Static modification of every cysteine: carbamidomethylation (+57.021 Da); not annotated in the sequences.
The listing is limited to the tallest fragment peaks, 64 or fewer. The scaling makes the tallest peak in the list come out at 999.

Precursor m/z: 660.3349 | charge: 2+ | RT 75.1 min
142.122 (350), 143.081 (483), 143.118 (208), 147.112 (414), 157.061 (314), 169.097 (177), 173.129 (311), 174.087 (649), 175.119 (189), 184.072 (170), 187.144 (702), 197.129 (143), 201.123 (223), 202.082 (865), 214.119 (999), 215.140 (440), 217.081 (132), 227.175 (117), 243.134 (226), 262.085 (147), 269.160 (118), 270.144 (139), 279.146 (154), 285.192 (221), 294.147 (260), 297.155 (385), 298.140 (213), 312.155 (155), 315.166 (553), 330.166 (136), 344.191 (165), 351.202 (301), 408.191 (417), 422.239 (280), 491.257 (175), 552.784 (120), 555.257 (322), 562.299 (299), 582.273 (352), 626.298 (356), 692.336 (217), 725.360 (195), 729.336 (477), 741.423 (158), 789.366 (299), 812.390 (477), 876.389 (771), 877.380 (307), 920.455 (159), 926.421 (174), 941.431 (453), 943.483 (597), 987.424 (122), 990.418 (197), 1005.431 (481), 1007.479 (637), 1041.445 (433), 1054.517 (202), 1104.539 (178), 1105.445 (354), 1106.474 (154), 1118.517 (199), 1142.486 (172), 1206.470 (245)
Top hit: AAAVSDIQELM[Oxidation]R
Probability: 90%
Close rivals: none
Formula: C54H94N16O20S | Theoretical neutral mass: 1318.6551 Da | Precursor mass error: +0.1 ppm | Explained intensity: 17% | Source protein: 26S proteasome non-ATPase regulatory subunit 9 (Psmd9, Q9WTV5) | Protein positions: 17-28 | Protein's organism: Rattus norvegicus | Neutral mass: 1318.655 Da | Order not fixed by the main ion series: D6-I7, Q8-M11
Identified fragments: b2 = 143.081; y1 = 175.119; b3 = 214.119; y5 = 692.336; y6-CH4SO = 741.423; y7 = 920.455; y8-CH4SO = 943.483; y8 = 1007.479
Apparently also in the isolation window: NSLESYAFNM[Oxidation]K, charge 2, m/z 660.30; its peaks: y1 = 147.112; b2 = 202.082; y2 = 294.147; b3 = 315.166; y3 = 408.191; y4 = 555.257; y5 = 626.298; y7 = 876.389; y8 = 1005.431; y9 = 1118.517

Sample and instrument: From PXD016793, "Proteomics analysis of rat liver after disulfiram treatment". The sample derives from Rattus norvegicus. Sample details: strain: Sprague-Dawley; material: liver; treatment: disulfiram; dose: 100 mg/kg body weight; medium: standard diet; time: 12 weeks. The proteins were cleaved with trypsin. These are HCD spectra acquired on Q Exactive.